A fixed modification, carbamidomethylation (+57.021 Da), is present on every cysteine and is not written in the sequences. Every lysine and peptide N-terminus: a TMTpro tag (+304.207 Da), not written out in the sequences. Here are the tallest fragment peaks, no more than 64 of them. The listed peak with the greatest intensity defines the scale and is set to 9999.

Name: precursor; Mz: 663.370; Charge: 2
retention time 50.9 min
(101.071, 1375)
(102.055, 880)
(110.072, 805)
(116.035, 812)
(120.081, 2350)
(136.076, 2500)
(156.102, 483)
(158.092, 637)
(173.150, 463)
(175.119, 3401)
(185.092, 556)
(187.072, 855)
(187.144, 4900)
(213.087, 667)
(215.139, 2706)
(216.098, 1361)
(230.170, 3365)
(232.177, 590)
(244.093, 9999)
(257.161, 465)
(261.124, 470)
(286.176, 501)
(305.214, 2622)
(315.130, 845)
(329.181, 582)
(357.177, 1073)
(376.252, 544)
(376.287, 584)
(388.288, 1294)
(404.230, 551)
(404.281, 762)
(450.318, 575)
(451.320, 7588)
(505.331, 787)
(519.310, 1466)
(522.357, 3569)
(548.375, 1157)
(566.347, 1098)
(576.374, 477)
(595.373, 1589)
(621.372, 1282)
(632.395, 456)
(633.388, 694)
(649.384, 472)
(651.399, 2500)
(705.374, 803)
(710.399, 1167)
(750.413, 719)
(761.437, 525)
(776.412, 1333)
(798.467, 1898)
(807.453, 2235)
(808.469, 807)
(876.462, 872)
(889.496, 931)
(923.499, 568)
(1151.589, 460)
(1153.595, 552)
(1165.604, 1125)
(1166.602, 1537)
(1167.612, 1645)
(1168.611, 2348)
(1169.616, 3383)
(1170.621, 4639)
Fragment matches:
175.12 y1
621.37 y5
750.41 y6
376.25 b1
705.37 b4
776.41 b5
889.50 b6
158.09 y1-NH3
257.16 y2-NH3
102.06 immonium E
136.08 immonium Y
305.21 tag ion
Leading candidate: AAQ[Deamidated]EALYVR (0.85)
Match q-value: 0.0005

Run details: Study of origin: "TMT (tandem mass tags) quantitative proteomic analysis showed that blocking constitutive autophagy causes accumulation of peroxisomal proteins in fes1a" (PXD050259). The material is from Arabidopsis thaliana. Sample conditions: material: seedlings; medium: MS solid medium. The digestion used trypsin. Fragmentation was carried out by HCD, with Q Exactive HF as the instrument.